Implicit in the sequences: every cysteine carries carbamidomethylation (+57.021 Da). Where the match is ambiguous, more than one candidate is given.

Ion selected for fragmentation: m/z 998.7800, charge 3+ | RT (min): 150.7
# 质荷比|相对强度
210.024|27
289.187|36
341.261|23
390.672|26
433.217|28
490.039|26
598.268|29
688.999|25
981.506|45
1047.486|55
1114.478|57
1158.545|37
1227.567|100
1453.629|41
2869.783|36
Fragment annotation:
y3: 289.187
y10: 1047.486
b10: 1114.478
y11-17: 1158.545
b11: 1227.567
y13: 1453.629
Leading candidate: HSTDNSLMLDIWQDYQTQEEAAEAAK
Assignment confidence: toss-up, 60%
Other candidates: none
Precursor neutral mass: 2993.318 Da

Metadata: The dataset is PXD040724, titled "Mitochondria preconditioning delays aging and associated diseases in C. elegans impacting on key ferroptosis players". Taxon: Caenorhabditis elegans. The study asks whether mild iron depletion, through frataxin silencing or the iron chelator bipyridine, protects C. elegans against hypoxia-, age- and proteotoxicity-induced neuromuscular decline, possibly by counteracting ferroptosis. Proteomics of worm lysates was used to examine the mechanism. Sample conditions: material: whole worms; extract: tryptic digest of worm lysate. Proteolysis was carried out with trypsin. MS instrument: Q Exactive.